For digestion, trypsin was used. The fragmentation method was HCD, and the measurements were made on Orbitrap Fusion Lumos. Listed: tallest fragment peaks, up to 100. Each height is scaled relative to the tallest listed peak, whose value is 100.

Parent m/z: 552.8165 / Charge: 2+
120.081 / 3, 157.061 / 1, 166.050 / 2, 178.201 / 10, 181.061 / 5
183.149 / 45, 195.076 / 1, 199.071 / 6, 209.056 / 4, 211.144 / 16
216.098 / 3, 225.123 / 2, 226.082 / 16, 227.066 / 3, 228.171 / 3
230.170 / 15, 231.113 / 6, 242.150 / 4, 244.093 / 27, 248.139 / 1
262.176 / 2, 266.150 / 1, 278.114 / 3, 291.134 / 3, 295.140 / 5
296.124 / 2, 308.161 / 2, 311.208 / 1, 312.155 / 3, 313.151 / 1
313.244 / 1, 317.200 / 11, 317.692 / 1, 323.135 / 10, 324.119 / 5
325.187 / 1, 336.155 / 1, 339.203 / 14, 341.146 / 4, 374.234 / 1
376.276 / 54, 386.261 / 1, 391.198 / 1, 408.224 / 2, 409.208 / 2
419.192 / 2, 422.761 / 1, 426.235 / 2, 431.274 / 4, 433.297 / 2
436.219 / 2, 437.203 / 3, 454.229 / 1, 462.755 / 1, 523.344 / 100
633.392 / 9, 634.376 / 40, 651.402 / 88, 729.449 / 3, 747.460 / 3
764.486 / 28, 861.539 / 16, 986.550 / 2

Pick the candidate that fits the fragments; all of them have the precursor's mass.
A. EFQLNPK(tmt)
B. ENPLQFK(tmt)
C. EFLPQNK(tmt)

Candidate B. Totals of matched b and y ions: 1 for A, 9 for B and 1 for C.

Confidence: 0.99
What each peak is: 523.344 is y2; 651.402 is y3; 376.276 is y1; 183.149 is internal PL-CO; 634.376 is y3-NH3; 764.486 is y4; 244.093 is b2; 226.082 is b2-H2O; 211.144 is internal PL; 861.539 is y5; 230.170 is whole tag; 339.203 is internal PLQ; 323.135 is b3-H2O; 633.392 is y3-H2O; 324.119 is b3-NH3; 242.150 is internal LQ; 431.274 is y5++; 341.146 is b3; 747.460 is y4-NH3; 216.098 is a2; 120.081 is immonium F; 227.066 is b2-NH3; 437.203 is b4-NH3; 436.219 is b4-H2O; 426.235 is a4; 325.187 is internal NPL; 313.151 is a3; 374.234 is y4-NH3++; 422.761 is y5-NH3++; 454.229 is b4